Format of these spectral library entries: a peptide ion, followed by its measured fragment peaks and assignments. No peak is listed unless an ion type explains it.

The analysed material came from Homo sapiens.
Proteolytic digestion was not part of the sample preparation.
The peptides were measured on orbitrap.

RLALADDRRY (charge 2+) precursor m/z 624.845
112.087 112 immonium R-NH3
136.076 643 immonium Y
182.082 554 y_1
242.197 63 a_2
253.165 30 b_2-NH3
270.191 25 b_2
338.183 228 y_2
428.237 108 int(DRR)
454.315 26 b_4
477.255 96 y_3-NH3
494.285 660 y_3
591.301 103 y_4-H2O
592.287 128 y_4-NH3
609.311 210 y_4
640.383 999 b_6
737.396 183 b_7-H2O
755.404 944 b_7
894.480 32 b_8-NH3
911.508 29 b_8
1049.596 567 b_9-H2O
1067.610 813 b_9
1248.686 940 parent
How sure: 0.99

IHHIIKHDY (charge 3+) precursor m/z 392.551
84.082 51 immonium K-NH3
86.097 999 immonium L/I
88.040 11 immonium D
110.072 723 immonium H
136.076 434 immonium Y
182.082 114 y_1
223.156 162 a_2
242.187 14 int(IK)
247.131 38 int(HH-CO)
251.151 317 b_2
253.093 128 int(HD)
266.162 34 int(KH)
275.126 217 int(HH)
279.099 14 y_2-H2O
297.109 66 y_2
364.237 43 int(HII)
370.199 145 b_3-H2O
379.246 13 int(IKH)
381.189 34 int(KHD)
388.210 251 b_3
434.168 250 y_3
473.299 14 a_4
492.331 33 int(HIIK)
494.271 35 int(IKHD)
501.294 83 b_4
544.255 11 y_4-H2O
562.263 115 y_4
675.348 112 y_5
770.416 11 y_6-H2O
788.432 98 y_6
925.484 206 y_7
1062.547 183 y_8
1175.634 219 parent
How sure: 0.99

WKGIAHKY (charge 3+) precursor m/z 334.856
84.081 882 immonium K-NH3
86.097 999 immonium L/I
101.107 47 immonium K
110.072 405 immonium H
136.076 526 immonium Y
159.092 921 immonium W
182.081 122 y_1
224.123 29 y_3(2+)
259.639 23 y_4(2+)
293.150 47 y_2-NH3
298.155 84 b_2-NH3
310.178 303 y_2
322.186 30 int(IAH)
337.198 109 int(AHK)
344.691 30 y_6(2+)
372.201 35 b_3
379.209 65 int(GIAH)
447.237 230 y_3
518.271 289 y_4
631.349 23 y_5
675.360 25 b_6-H2O
688.384 164 y_6
How sure: 0.99